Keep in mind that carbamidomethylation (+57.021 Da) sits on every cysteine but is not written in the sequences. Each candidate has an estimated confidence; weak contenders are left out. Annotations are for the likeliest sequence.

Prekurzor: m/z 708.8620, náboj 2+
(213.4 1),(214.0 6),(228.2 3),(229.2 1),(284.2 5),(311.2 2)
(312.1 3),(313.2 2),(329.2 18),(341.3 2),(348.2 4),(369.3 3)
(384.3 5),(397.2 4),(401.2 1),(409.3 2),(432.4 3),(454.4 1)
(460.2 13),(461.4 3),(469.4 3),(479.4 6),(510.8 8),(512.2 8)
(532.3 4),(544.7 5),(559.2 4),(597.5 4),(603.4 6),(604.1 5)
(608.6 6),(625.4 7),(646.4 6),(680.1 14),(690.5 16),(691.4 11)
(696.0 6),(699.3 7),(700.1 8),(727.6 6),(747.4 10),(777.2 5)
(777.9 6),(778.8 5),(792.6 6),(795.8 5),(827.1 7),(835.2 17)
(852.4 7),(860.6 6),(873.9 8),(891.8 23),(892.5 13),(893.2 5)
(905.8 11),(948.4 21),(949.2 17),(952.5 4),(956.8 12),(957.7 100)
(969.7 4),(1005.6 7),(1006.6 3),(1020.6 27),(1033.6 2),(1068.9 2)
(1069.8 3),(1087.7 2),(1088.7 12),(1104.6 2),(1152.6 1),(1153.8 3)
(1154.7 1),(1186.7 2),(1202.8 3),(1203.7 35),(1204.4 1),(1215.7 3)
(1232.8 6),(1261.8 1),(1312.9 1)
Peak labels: y2+ +YR[Label:13C(6)15N(4)] at 348.2; y4+ +AL at 532.3; y5+ +N at 646.4; y6+ +T at 747.4; y7+ +I at 860.6; y8+ +P at 957.7; y8++ at 479.4; y9+ +M at 1088.7; y10+ +D at 1203.7; b3+ +NVD at 329.2; b4+ +M at 460.2; b11+ at 1232.8; b3-H2O+ at 311.2; b3-NH3+ at 312.1; b11-NH3+ at 1215.7; a4+ at 432.4; parent-H2O++ at 700.1
Matches:
  NVDMPITNALYR[Label:13C(6)15N(4)] - 0.99
Precursor mass error: -0.9 ppm; Share of listed intensity explained: 38%; From protein: Glycerol-3-phosphate dehydrogenase [NAD(P)+] (gpsA, A6QH23); Position in protein: 298-309; Taxon: Staphylococcus aureus; Order not fixed by the main ion series: N1-V2, A9-L10

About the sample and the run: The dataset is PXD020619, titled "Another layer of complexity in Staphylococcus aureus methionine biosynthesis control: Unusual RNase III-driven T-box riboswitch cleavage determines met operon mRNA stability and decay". The origin of the sample is Staphylococcus aureus subsp. aureus str. Newman. Sample conditions: strain: Newman; material: cells; medium: chemically defined medium without methionine; treatment: methionine addition after methionine deprivation; dose: 10 mM methionine. The peptides result from digestion with trypsin. Fragment masses are of low resolution, good to about 0.5 m/z.